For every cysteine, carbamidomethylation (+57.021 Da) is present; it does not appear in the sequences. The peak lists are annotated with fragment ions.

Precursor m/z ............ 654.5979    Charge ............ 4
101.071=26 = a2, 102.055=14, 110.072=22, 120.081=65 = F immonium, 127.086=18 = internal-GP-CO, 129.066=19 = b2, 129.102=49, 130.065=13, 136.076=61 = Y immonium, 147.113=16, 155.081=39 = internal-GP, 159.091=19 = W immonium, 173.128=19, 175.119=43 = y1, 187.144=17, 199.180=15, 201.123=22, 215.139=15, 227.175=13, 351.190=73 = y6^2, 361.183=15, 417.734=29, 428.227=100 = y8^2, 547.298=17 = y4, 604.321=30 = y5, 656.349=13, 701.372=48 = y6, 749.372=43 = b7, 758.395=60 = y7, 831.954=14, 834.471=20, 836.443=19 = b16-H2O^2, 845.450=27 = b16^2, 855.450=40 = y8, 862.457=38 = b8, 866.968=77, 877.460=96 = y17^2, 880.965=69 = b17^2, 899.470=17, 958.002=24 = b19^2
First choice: AGYRGPFLPGFRPVSSAPGPGWVSR
Probability: 90%
PTMs: none
Chemical formula: C122H179N35O30
Error: +2.6 ppm
Organism: Homo sapiens
Precursor neutral mass: 2614.362 Da

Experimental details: Origin (species): Homo sapiens. Recorded for this sample: strain: primary erythroid progenitor (CFU-E) cells; material: whole cell lysate; clinical group: healthy donor; treatment: unstimulated, growth factor deprived; method: label-free LC-MS/MS, Q Exactive. Proteolysis: trypsin. Fragmented by HCD.